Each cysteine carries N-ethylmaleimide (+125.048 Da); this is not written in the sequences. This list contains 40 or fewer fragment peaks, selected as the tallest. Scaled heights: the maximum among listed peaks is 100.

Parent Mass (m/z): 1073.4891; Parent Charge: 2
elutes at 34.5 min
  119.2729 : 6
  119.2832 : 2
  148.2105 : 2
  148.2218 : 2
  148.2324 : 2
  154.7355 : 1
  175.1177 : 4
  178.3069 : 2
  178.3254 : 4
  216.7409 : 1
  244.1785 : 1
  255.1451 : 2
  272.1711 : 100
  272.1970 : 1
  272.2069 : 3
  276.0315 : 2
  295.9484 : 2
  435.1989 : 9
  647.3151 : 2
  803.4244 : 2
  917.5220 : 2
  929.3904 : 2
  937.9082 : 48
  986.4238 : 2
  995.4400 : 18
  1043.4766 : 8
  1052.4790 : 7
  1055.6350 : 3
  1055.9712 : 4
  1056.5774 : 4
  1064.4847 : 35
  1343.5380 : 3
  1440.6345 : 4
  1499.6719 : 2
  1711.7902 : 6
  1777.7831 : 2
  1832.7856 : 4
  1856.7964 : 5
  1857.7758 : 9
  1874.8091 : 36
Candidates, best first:
1) RYDAYGGGPGYGERPYDPR | 90%
Calculated monoisotopic mass: 2144.9664 Da
Share of listed intensity explained: 80%
Source protein: BY PROTMAP: gi|472582411|gb|EMS20097.1| transformer-SR ribonucleoprotein [Rhodosporidium toruloides NP11] gi|647402461|emb|CDR48717.1| RHTO0S19e03136g1_1 [Rhodosporidium toruloides] (FGENESH: predicted gene_13.265, A0A0K3CLN8)
Position in protein: 156-174
Protein's organism: Rhodotorula toruloides
Observed mass: 2144.964 Da
Residues the ladder does not order: Y2-D3, A4-E13, P15-D17
Assignments: y1 = 175.1177; y2 = 272.1711; y5 = 647.3151; y6 = 803.4244; y16 = 1711.7902; y18++ = 995.4400; b3 = 435.1989; b14 = 1499.6719; b17 = 1874.8091; b17++ = 937.9082; b18++ = 986.4238; y2-NH3 = 255.1451; b17-H2O = 1856.7964; b17-NH3 = 1857.7758; b17-NH3++ = 929.3904; precursor-H2O++ = 1064.4847

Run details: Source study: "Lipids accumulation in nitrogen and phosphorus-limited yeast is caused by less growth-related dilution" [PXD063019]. The study's record names Yarrowia lipolytica and Rhodotorula toruloides. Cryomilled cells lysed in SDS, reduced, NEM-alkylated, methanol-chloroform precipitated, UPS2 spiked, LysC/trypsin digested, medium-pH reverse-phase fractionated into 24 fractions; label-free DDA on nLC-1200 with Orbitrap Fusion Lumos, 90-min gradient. The sample: strain: IFO0880; material: cells; method: label-free data-dependent acquisition, Orbitrap Fusion Lumos. The enzyme used for digestion was trypsin. Fragment ions were generated by HCD.